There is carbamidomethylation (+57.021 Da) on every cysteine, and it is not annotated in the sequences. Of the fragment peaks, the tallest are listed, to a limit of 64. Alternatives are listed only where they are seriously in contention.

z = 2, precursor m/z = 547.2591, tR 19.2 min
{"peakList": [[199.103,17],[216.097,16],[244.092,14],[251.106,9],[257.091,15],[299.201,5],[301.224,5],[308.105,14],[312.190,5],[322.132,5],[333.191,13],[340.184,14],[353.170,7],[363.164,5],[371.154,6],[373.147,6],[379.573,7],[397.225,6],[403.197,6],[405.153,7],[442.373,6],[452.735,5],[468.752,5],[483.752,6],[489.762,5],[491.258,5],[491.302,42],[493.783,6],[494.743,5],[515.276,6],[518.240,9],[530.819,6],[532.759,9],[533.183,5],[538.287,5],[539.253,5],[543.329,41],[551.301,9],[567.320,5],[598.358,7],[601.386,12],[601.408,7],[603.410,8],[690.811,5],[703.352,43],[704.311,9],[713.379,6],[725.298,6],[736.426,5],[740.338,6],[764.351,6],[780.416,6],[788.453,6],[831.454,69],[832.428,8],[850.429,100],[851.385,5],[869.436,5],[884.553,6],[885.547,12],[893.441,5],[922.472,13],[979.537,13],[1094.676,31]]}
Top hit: QDTLSSDATR
Confidence: uncertain
Measured neutral mass: 1092.504 Da
Annotation: 216.097: a2; 244.092: b2; 832.428: y8-18; 850.429: y8

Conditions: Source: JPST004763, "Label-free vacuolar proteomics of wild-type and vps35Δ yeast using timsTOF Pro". Species of origin: Saccharomyces cerevisiae. Cleaved with trypsin. Spectrometer: timsTOF Pro.